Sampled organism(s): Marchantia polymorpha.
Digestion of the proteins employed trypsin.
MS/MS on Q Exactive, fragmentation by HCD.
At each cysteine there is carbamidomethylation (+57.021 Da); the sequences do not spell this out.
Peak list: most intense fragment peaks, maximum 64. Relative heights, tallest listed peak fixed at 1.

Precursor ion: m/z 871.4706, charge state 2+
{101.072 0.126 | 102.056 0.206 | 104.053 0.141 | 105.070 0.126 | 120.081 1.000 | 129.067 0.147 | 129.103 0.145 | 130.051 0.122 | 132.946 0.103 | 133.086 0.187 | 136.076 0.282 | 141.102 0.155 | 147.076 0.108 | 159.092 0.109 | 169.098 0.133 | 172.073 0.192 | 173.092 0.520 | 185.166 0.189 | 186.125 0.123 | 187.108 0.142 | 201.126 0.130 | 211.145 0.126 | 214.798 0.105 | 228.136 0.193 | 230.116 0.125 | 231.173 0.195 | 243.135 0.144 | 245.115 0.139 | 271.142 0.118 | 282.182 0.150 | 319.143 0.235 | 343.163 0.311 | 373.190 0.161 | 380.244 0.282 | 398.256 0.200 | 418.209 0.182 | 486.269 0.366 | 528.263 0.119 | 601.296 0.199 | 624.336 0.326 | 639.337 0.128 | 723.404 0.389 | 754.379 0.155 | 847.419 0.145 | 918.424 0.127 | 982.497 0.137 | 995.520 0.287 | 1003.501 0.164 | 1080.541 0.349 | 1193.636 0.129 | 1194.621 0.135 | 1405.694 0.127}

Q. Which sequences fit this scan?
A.
1. AGVDPALVEEVIFGNVL 99%

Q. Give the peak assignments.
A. 101.07 a2, 102.06 imm. E, 120.08 imm. F, 129.07 b2, 228.14 b3, 231.17 y2, 271.14 int GNV, 282.18 int PAL, 319.14 int FGN, 343.16 b4, 418.21 int FGNV, 624.34 b7, 639.34 int PALVEE, 723.40 b8, 1080.54 b11, 1193.64 b12

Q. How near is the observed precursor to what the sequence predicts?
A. Theoretical m/z 871.4722; mass error -1.8 ppm.

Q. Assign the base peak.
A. The ion at m/z 120.081 is imm. F, corresponding to the immonium ion of phenylalanine.